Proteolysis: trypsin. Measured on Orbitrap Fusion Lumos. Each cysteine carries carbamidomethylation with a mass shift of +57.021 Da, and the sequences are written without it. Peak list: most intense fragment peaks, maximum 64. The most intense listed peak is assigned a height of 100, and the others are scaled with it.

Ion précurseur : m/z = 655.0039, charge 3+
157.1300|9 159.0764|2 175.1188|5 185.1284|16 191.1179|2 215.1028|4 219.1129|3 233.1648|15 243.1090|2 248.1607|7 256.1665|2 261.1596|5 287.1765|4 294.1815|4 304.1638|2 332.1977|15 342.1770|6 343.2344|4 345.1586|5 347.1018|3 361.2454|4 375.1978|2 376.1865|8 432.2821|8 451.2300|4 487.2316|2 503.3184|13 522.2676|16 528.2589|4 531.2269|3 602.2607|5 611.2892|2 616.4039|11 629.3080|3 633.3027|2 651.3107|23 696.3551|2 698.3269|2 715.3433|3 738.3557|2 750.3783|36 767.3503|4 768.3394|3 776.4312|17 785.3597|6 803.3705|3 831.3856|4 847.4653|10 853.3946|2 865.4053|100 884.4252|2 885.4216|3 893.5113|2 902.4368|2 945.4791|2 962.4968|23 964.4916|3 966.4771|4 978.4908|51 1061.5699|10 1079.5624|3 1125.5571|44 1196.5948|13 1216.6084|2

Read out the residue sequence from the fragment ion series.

The precursor, m/z 655.0039 with charge state 3+, has neutral mass 1961.990 Da.

y ladder as read from the C-terminus, with water plus a proton (19.018) as the base:
y2 248.1607: +229.1429 = perhaps K + T (order unknown)
y3 361.2454: +113.0847 = L/I
y4 432.2821: +71.0367 = A
y5 503.3184: +71.0363 = A
y6 616.4039: +113.0855 = L/I
y7 776.4312: +160.0273 = C(+57.02)
y8 847.4653: +71.0341 = A
y9 962.4968: +115.0315 = D
y10 1061.5699: +99.0731 = V
MH+ minus the last y ion: 901.43 = residues not identified by this step

b series, reading in from the N-terminus, initial value a proton (1.007):
b 342.1770: +341.1697 = residues not identified by this step
b 528.2589: +186.0819 = W
b 629.3080: +101.0491 = T
b 803.3705: +174.0625 = possibly S + S
b 902.4368: +99.0663 = V

Reading, N- to C-terminus: [341.1697]WT[174.0625]VVDACLAAL[229.1429] (unresolved stretches are given as masses). L = Leu or Ile.

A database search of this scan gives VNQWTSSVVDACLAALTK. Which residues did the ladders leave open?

The gap of 341.1697 is VNQ, calculated 341.170.
The gap of 174.0625 is SS, calculated 174.064.
The gap of 229.1429 is TK, calculated 229.143.
Peptide mass: 1961.988 Da (calculated).

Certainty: almost certain
Explained peaks: 248.1607 -> y2+, 361.2454 -> y3+, 432.2821 -> y4+, 503.3184 -> y5+, 616.4039 -> y6+, 776.4312 -> y7+, 847.4653 -> y8+, 962.4968 -> y9+, 1061.5699 -> y10+, 342.1770 -> b3+, 528.2589 -> b4+, 629.3080 -> b5+, 803.3705 -> b7+, 902.4368 -> b8+, 343.2344 -> y3-H2O+, 945.4791 -> y9-NH3+, 611.2892 -> b5-H2O+, 698.3269 -> b6-H2O+, 785.3597 -> b7-H2O+, 884.4252 -> b8-H2O+, 885.4216 -> b8-NH3+, 256.1665 -> int(LAA), 345.1586 -> int(ACL), 347.1018 -> int(DAC)
Probably co-isolated: LAFLDVEAFER (2+), giving 175.1188 -> y1+, 185.1284 -> b2+, 304.1638 -> y2+, 332.1977 -> b3+, 451.2300 -> y3+, 522.2676 -> y4+, 651.3107 -> y5+, 750.3783 -> y6+, 865.4053 -> y7+, 978.4908 -> y8+, 1125.5571 -> y9+, 1196.5948 -> y10+